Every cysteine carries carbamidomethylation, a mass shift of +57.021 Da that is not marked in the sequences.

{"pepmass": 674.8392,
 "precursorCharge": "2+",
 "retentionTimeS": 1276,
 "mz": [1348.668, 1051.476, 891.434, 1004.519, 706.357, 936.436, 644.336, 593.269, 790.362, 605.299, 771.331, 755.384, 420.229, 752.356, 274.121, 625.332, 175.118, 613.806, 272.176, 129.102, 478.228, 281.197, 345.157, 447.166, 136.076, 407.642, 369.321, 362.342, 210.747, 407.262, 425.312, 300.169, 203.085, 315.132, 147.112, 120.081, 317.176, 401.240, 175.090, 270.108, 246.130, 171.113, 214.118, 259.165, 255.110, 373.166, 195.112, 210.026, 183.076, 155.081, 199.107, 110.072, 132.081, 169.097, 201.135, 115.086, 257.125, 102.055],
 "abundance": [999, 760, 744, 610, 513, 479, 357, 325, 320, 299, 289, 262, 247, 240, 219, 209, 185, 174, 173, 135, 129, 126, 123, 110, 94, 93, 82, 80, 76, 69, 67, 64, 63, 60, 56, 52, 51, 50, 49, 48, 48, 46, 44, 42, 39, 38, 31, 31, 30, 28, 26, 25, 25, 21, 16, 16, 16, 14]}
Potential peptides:
  MAAALGQLGCQTK | 0.99
Calculated monoisotopic mass: 1347.6639 Da | Matched intensity: 42% | Cleavages seen: 7 of 12 | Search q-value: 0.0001 | Organism: Chlamydomonas reinhardtii | Neutral mass: 1347.664 Da
Explained peaks:
mz,ion
129.102,y1-H2O
147.112,y1
175.090,a2
203.085,b2
214.118,int. AAA
246.130,a3
274.121,b3
345.157,b4
447.166,int. GCQT
593.269,y5
706.357,y6
891.434,y8
1004.519,y9
1348.668,prec

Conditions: Species: Chlamydomonas reinhardtii. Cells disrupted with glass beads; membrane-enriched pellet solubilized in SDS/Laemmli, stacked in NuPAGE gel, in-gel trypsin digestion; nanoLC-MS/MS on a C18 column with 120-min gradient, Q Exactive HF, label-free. Sample conditions: material: cells, membrane-enriched pellet; treatment: control (UV-B blocked); time: 16 h; medium: High Salt Medium. Enzymatic digestion was performed using trypsin. Note that the instrument was Q Exactive HF.